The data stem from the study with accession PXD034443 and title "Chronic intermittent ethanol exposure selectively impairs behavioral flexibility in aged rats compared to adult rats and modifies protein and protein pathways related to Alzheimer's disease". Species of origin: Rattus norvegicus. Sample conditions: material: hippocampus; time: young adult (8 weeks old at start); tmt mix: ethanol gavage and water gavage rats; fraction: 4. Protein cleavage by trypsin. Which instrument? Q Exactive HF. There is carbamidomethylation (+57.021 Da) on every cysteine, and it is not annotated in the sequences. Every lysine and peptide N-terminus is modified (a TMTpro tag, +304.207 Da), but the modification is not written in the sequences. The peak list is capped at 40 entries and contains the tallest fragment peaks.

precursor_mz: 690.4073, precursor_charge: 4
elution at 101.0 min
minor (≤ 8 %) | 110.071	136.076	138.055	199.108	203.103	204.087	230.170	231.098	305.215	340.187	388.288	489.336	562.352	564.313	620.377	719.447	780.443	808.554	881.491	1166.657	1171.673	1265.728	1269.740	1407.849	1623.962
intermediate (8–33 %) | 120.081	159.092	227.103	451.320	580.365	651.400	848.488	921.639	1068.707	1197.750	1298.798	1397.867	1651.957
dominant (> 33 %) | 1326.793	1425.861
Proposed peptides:
#1 KALFEEVPELLTEAEK	99%
Theoretical neutral mass: 2757.5986 Da; Error: +0.5 ppm; Explained intensity: 83%; Bonds covered: 12 of 15; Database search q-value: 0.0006; Source protein: Bifunctional purine biosynthesis protein ATIC (Atic, O35567); Residues: 509-524; Taxon: Rattus norvegicus; Peptide ends: one end was not made by the enzyme; Stretches of unproven order: K1-A2, P8-E9
Peak annotations: Imm-F (120.081) | internal-PE-CO (199.108) | internal-TE-CO (203.103) | internal-PE (227.103) | internal-TE (231.098) | intact tag (305.215) | internal-PEL (340.187) | y1 (451.320) | y2-H2O (562.352) | y2 (580.365) | y3 (651.400) | y4 (780.443) | b2 (808.554) | y5 (881.491) | b3 (921.639) | b4 (1068.707) | b5 (1197.750) | a6 (1298.798) | b6 (1326.793) | a7 (1397.867) | b7-H2O (1407.849) | b7 (1425.861) | a9 (1623.962) | b9 (1651.957)